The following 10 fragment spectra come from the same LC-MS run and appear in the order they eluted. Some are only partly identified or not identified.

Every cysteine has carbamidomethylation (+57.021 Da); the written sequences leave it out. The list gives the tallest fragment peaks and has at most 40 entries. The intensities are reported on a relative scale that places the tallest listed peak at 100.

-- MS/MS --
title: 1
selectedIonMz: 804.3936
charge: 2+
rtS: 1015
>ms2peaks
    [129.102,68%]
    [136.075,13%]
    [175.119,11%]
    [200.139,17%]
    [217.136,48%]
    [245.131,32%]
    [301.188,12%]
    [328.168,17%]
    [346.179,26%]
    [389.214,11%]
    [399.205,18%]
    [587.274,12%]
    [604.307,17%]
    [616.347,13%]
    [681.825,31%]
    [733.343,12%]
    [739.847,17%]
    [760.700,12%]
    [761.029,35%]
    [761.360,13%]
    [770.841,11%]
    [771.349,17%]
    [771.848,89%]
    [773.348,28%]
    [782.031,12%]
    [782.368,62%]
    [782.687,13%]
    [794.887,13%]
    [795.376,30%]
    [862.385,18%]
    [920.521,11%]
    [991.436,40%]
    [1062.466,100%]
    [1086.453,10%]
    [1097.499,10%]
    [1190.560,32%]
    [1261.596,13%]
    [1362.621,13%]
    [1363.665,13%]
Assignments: 129.102 y1-H2O; 200.139 internal AK; 217.136 a2; 245.131 b2; 301.188 internal TAK; 328.168 b3-H2O; 346.179 b3; 389.214 y3; 399.205 b4-H2O; 587.274 y5-NH3; 604.307 y5; 616.347 b6; 681.825 y12++; 733.343 y6; 794.887 precursor-H2O++; 795.376 precursor-NH3++; 862.385 y7; 991.436 y8; 1062.466 y9; 1190.560 y10; 1261.596 y11
What it could be:
* MLTAKAEEESQNQK as its M+1 isotope	99%
Formula: C65H111N19O26S
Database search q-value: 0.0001
Species: Nasonia vitripennis
Residues whose order the peaks leave open: M1-L2, S10-Q11, N12-K14

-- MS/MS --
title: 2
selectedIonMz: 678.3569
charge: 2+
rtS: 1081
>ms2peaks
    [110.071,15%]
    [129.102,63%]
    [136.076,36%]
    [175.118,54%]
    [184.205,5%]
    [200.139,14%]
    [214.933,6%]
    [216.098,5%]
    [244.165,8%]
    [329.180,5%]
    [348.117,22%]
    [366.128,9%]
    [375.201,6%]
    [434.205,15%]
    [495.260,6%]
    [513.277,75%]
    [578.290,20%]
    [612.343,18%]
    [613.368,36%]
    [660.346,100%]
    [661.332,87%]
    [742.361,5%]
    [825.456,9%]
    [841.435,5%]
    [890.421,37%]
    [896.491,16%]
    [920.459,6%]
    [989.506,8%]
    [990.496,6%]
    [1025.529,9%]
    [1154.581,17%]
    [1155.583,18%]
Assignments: 175.118 y1; 200.139 b2; 329.180 b3; 495.260 y5-H2O; 513.277 y5; 612.343 y6; 742.361 b7; 825.456 y8; 841.435 b8; 896.491 y9; 1025.529 y10; 1154.581 y11; 1155.583 y11 13C
What it could be:
* AKEEANVVPPGSR as its M+2 isotope	90%
Formula: C57H96N18O20
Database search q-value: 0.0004
Species: Nasonia vitripennis
Residues whose order the peaks leave open: A1-K2, N6-V7, P9-S12

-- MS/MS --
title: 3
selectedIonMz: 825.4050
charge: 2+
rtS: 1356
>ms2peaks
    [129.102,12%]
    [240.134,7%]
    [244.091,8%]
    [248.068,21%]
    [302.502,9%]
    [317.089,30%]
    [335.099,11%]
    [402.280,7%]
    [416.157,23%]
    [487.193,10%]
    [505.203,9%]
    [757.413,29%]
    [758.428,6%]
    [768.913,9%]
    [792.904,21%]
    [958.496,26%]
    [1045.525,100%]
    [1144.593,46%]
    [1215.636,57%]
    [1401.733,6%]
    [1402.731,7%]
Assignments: 129.102 y1-H2O; 248.068 b2; 317.089 b3-H2O; 335.099 b3; 402.280 y3; 416.157 b4-H2O; 487.193 b5-H2O; 505.203 b5; 757.413 y6; 958.496 y8; 1045.525 y9; 1144.593 y10; 1215.636 y11; 1401.733 y13; 1402.731 y13 13C
What it could be:
* SCSVAVSSNPEEVRK as its M+1 isotope	99%
Formula: C66H113N21O26S
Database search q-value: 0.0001
Species: Nasonia vitripennis
Residues whose order the peaks leave open: S1-C2, S8-N9, P10-E12, V13-K15

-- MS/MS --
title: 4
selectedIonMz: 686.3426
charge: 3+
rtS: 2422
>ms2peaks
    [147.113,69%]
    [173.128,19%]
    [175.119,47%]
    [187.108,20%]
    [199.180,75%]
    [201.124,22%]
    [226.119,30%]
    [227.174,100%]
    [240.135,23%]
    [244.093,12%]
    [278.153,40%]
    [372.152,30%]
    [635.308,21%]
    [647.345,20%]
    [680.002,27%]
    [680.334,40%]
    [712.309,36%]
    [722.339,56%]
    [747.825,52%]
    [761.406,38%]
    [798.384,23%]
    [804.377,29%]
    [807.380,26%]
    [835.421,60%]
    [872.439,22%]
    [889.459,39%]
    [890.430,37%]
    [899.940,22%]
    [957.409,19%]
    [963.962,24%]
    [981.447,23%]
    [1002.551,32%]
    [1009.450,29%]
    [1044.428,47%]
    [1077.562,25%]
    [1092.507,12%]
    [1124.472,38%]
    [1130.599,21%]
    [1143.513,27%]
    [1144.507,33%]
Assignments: 147.113 y1; 240.135 b2-H2O; 278.153 y2; 635.308 y5; 680.002 precursor-NH3+++; 680.334 precursor-NH3+++ 13C; 722.339 y6; 835.421 y7; 890.430 y16-H2O++; 963.962 y17++; 1077.562 y9; 1092.507 b10
What it could be:
* KEEGNFSSVNKLSVEEMK as its M+2 isotope	90%
Formula: C87H143N23O32S
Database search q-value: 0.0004
Species: Nasonia vitripennis
Residues whose order the peaks leave open: E2-V9, V14-E16

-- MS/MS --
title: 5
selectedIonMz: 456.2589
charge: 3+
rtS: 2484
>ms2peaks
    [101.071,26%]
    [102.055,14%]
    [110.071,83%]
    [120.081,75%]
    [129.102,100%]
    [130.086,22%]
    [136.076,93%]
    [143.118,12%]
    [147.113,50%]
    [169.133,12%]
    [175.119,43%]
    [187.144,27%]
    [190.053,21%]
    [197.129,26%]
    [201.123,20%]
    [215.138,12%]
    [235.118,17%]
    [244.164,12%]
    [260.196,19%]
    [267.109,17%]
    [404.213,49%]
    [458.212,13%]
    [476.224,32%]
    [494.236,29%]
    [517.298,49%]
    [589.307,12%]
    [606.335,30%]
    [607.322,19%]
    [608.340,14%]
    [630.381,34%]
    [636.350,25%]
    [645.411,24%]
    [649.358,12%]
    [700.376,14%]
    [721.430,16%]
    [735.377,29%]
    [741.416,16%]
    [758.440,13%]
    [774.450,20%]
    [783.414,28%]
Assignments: 101.071 Q immonium; 102.055 E immonium; 110.071 H immonium; 129.102 y1-H2O; 130.086 y1-NH3; 147.113 y1; 235.118 b2; 404.213 y4; 476.224 b5-H2O; 494.236 b5; 517.298 y5; 589.307 b6-H2O; 607.322 b6; 630.381 y6; 735.377 b7; 741.416 y7-NH3; 758.440 y7
What it could be:
* HPASTLQILGAEK as its M+2 isotope	99%
Formula: C60H101N17O19
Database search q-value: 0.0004
Species: Nasonia vitripennis
Residues whose order the peaks leave open: H1-P2, A3-T5, G10-E12

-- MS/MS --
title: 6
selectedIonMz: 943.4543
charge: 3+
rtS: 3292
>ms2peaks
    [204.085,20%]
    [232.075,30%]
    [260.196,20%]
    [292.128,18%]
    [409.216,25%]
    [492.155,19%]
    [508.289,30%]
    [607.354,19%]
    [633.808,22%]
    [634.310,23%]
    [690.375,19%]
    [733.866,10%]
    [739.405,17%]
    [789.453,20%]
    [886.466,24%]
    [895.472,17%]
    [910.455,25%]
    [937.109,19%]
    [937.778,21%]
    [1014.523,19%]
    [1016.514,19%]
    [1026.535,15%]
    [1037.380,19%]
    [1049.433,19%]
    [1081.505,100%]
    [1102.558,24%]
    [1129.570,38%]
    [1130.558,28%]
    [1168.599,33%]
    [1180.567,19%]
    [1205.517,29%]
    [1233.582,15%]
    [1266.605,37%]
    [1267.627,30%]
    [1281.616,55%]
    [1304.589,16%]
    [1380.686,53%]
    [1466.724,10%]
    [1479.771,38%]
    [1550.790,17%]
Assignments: 232.075 b2; 260.196 y2; 492.155 b4; 633.808 y13++; 634.310 y13++ 13C; 733.866 y15++; 886.466 y10; 895.472 y18++; 937.109 precursor-NH3+++; 1014.523 y11; 1037.380 b9; 1102.558 y22++; 1266.605 y13; 1466.724 y15
What it could be:
* ACMEMGDKNPILSIHDQGAGGNGNVLK as its M+2 isotope	90%
Formula: C116H192N36O40S3
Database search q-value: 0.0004
Species: Nasonia vitripennis
Residues whose order the peaks leave open: A1-C2, M3-E4, G6-N9, P10-L12, S13-I14, H15-D16, G18-V25, L26-K27

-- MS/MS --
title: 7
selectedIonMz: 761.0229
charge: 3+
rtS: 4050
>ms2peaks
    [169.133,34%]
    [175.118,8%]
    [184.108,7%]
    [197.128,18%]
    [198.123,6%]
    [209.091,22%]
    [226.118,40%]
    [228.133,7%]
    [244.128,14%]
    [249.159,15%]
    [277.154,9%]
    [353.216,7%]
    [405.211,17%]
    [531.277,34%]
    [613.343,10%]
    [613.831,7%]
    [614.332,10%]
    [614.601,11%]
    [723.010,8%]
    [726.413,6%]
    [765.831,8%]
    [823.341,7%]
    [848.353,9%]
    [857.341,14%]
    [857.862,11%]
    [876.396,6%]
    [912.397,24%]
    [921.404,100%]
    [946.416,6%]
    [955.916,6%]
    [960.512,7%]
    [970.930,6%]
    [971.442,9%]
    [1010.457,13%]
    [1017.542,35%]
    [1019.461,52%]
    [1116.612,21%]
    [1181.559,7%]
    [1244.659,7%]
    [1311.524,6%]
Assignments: 169.133 internal PV-CO; 197.128 internal PV; 226.118 b2-H2O; 228.133 internal GVA; 244.128 b2; 531.277 y5; 765.831 y14++; 823.341 y15++; 912.397 y17-H2O++; 921.404 y17++; 970.930 y18++; 1010.457 y19-H2O++; 1019.461 y19++
What it could be:
* DKPVPVDVNDFCGVAVPGTEK with a potassium ion in place of a proton (+37.956 Da) (unlocalised)	35%

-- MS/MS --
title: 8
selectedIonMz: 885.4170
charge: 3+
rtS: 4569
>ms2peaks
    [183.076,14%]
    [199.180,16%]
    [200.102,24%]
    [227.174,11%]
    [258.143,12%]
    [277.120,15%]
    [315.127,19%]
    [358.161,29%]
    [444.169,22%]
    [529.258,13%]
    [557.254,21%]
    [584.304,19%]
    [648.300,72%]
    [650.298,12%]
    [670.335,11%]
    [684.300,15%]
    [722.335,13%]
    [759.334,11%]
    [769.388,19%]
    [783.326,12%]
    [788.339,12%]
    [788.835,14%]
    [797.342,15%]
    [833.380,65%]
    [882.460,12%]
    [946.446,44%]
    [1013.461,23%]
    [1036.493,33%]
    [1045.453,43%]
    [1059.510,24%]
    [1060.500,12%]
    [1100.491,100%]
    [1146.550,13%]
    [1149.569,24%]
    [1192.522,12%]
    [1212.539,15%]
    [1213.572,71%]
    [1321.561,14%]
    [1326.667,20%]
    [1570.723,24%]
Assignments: 258.143 y2-NH3; 315.127 internal EAN; 584.304 y5-CH4SO; 648.300 y5; 722.335 y13-NH3++; 759.334 y6-NH3; 783.326 b8; 788.339 b15-H2O++; 788.835 b15-NH3++; 797.342 b15++; 833.380 y7; 882.460 y8-CH4SO; 1045.453 b10; 1192.522 b11; 1321.561 b12
What it could be:
* TSHGDDLGYVFEANSILGQPM[Oxidation]EQK as its M+2 isotope	90%
Formula: C114H174N30O41S
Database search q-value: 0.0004
Species: Nasonia vitripennis
Residues whose order the peaks leave open: T1-G8, Y9-V10, A13-S15, G18-Q19, P20-K24

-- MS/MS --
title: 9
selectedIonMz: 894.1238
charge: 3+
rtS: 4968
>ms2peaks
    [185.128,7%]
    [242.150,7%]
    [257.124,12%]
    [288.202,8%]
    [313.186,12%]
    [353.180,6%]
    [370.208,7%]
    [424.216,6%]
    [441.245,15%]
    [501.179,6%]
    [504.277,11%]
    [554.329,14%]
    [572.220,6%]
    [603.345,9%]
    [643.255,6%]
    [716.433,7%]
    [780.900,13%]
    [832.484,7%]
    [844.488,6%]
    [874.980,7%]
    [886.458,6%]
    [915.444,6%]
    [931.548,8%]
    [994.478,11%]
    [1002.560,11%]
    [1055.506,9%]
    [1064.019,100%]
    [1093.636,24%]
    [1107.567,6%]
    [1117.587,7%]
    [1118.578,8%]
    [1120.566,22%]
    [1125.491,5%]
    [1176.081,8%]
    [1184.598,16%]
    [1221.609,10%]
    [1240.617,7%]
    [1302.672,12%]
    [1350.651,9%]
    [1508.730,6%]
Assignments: 185.128 b2; 242.150 internal LQ; 257.124 internal QQ; 288.202 y2; 313.186 b3; 370.208 internal LQQ; 424.216 b4-NH3; 441.245 b4; 504.277 y4; 554.329 b5; 603.345 y5; 716.433 y6; 844.488 y7; 915.444 y17++; 1002.560 y9; 1055.506 y20-NH3++; 1064.019 y20++; 1117.587 y10; 1120.566 y21++; 1176.081 y22-NH3++; 1184.598 y22++; 1508.730 y14
What it could be:
* ALQQLPTVIADNGGYDSAQLVSELR plus a sodium ion in place of a proton (+21.982 Da), site not determined	90%
Species: Nasonia vitripennis

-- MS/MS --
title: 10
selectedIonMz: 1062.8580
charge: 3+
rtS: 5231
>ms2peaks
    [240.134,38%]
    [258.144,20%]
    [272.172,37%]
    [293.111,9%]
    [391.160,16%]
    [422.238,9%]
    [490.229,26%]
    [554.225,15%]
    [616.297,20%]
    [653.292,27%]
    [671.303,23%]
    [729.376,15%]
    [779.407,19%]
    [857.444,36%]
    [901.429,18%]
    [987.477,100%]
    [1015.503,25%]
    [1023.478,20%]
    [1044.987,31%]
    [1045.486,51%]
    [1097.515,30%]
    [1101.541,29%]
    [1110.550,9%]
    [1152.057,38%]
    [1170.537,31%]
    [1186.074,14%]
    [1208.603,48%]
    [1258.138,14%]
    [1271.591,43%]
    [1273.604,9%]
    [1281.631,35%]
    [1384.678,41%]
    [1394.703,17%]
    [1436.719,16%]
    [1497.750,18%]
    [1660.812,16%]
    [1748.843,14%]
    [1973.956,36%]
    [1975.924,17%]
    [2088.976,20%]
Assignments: 240.134 b3-H2O; 258.144 b3; 391.160 internal DFQ; 422.238 y3; 490.229 b5-H2O; 653.292 b6-H2O; 671.303 b6; 779.407 y6; 987.477 y16++; 1023.478 y8; 1044.987 y17++; 1045.486 y17++ 13C; 1101.541 y18++; 1152.057 y19++; 1170.537 y9; 1208.603 y20++; 1258.138 y21++; 1271.591 y10; 1384.678 y11; 1497.750 y12; 1660.812 y13; 1973.956 y16; 2088.976 y17
What it could be:
* VSAYSYVLTIDPESYLLTFEDKNDFQK as its M+1 isotope	99%
Formula: C147H217N31O48
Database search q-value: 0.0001
Residues whose order the peaks leave open: V1-A3, Y4-Y6, P12-S14, E20-D21, K22-D24, F25-K27

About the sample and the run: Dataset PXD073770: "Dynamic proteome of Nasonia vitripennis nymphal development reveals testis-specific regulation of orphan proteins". Biological source: Nasonia vitripennis. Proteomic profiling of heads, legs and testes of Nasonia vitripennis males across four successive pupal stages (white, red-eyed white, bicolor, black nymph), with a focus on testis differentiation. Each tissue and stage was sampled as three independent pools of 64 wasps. Digested with trypsin. Run on Q Exactive HF.